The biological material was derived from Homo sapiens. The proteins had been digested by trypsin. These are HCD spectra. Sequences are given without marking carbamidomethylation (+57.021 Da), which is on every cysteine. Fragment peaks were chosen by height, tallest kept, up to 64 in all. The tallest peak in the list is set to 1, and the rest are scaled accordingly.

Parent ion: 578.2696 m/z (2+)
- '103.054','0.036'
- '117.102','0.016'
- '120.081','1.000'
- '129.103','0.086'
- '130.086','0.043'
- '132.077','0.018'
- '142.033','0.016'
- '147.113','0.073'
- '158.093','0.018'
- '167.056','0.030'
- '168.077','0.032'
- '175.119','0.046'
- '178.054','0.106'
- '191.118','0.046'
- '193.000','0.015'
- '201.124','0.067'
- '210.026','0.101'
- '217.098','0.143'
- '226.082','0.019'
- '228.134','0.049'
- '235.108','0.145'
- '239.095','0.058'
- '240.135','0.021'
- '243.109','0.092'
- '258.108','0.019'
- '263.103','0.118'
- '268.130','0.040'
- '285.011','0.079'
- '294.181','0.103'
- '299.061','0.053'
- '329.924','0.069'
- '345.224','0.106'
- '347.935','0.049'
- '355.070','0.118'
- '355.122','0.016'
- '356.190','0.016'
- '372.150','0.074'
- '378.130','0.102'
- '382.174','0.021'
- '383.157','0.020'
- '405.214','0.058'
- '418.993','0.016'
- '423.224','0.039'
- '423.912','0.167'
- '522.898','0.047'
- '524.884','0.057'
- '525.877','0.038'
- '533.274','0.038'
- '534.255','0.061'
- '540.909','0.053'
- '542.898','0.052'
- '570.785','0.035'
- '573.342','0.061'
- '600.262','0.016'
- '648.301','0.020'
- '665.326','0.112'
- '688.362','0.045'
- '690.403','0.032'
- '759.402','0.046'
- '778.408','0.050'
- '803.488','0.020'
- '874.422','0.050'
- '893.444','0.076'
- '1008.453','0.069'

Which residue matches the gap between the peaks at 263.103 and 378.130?
The distance between the peaks is 115.027, which fits the residue mass of aspartate (D), 115.027.

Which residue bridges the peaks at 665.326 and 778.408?
Peak-to-peak difference 113.082; matches leucine or isoleucine (L/I), residue mass 113.084.

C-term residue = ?
Residue: lysine (K).

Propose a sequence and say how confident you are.
FDDINQEFK (0.99)

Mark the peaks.
147.11 y1 | 294.18 y2 | 423.22 y3 | 665.33 y5 | 778.41 y6 | 893.44 y7 | 263.10 b2 | 378.13 b3 | 129.10 y1-H2O | 130.09 y1-NH3 | 405.21 y3-H2O | 533.27 y4-H2O | 534.26 y4-NH3 | 648.30 y5-NH3 | 235.11 a2 | 228.13 int IN | 243.11 int NQ | 258.11 int QE | 372.15 int NQE | 120.08 Imm-F

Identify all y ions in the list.
y1, y2, y3, y5, y6 and y7.

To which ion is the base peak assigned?
The ion at m/z 120.081 is Imm-F, corresponding to the immonium ion of phenylalanine.

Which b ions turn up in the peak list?
b2 and b3.

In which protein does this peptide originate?
Dynein axonemal heavy chain 17 (DNAH17, Q9UFH2), residues 1520 to 1528.